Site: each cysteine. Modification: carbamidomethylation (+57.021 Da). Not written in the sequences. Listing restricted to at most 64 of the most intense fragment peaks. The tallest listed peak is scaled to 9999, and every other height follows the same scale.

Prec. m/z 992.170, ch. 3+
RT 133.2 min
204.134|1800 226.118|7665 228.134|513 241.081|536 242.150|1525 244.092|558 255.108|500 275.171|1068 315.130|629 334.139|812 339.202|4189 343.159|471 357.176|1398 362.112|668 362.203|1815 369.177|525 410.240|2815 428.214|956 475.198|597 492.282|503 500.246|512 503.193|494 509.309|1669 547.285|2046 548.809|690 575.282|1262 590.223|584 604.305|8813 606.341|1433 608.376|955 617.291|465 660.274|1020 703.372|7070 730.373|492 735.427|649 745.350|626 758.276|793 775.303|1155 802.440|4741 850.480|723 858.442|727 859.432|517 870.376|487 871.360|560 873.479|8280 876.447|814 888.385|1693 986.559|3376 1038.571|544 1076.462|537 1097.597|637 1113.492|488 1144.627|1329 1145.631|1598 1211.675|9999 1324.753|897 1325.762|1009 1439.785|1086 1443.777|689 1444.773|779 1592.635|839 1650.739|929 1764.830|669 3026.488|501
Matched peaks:
204.134 y2 +GK
275.171 y3 +A
362.203 y4 +S
547.285 y6 +GQ
604.305 y7 +G
703.372 y8 +V
802.440 y9 +V
873.479 y10 +A
986.559 y11 +I
1211.675 y13 +PQ
606.341 y13²⁺
1324.753 y14 +L
1439.785 y15 +D
242.150 b2 +LQ
357.176 b3 +D
428.214 b4 +A
575.282 b5 +F
876.447 b8 +STI
1650.739 b15
1097.597 y12-NH3
548.809 y12-H2O²⁺
745.350 b7-H2O
858.442 b8-H2O
226.118 int. PQ
228.134 int. NL
244.092 int. QD
315.130 int. QDA
334.139 int. DAF
339.202 int. LPQ
343.159 int. NLD
362.112 int. SCN
410.240 int. PQIA
475.198 int. SCNL
503.193 int. CNLD
509.309 int. PQIAV
608.376 int. PQIAVV
1325.762 y14 isotope
ID: LQDAFSTIGQSCNLDLPQIAVVGGQSAGK
Match confidence: secure, 99%
Matched intensity: 81%
Cleavages seen: 17 of 28
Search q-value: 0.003
From protein: Dynamin-2 (dnm2a, A0A8C4EHB9)
Measured neutral mass: 2973.488 Da

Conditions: Sample: Dicentrarchus labrax. Sample details: material: liver; time: 85 days of feeding. The digest was prepared with trypsin. Instrument for these spectra: Q Exactive.